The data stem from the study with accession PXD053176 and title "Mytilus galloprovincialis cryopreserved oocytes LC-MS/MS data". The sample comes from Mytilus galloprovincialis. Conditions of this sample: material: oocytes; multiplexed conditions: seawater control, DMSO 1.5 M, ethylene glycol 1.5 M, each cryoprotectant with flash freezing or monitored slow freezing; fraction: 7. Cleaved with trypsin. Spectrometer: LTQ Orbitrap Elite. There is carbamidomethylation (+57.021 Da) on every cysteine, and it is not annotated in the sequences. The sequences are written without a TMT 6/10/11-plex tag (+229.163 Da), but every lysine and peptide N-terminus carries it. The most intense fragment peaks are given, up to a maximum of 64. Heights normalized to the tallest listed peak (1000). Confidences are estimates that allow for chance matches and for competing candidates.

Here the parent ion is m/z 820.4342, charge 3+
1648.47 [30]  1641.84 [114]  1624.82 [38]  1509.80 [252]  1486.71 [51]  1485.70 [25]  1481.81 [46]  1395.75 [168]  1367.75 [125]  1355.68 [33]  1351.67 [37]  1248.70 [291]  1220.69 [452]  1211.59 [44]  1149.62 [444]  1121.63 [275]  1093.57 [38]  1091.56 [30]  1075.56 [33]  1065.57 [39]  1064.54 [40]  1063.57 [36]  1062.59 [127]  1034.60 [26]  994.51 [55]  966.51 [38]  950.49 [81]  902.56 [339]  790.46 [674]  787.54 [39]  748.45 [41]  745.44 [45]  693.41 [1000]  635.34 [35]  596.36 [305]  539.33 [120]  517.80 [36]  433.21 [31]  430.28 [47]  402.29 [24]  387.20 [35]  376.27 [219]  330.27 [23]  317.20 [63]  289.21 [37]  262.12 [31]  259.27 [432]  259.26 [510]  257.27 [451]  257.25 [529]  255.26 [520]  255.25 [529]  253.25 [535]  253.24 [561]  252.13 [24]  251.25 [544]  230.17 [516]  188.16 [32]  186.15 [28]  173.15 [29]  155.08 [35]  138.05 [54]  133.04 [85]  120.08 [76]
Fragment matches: 376.27 is y1; 539.33 is y2; 596.36 is y3; 693.41 is y4; 790.46 is y5; 950.49 is y6; 1064.54 is y7; 1211.59 is y8; 317.20 is b1; 430.28 is b2; 787.54 is b3; 902.56 is b4; 1062.59 is b5; 1149.62 is b6; 1248.70 is b7; 1395.75 is b8; 1509.80 is b9; 289.21 is a1; 402.29 is a2; 1034.60 is a5; 1121.63 is a6; 1220.69 is a7; 1481.81 is a9; 252.13 is int. PPG; 120.08 is imm. F; 133.04 is imm. C(cam); 230.17 is tag ion
Candidate: SLKDCSVFNCPPGYK, near certain
Formula: C101[13C]12H178N23[15N]3O30S2; Precursor mass error: -6.1 ppm; Explained intensity: 50%; Bonds covered: 14 of 14; From protein: Uncharacterized protein (MGAL_10B058600, A0A8B6F3H4)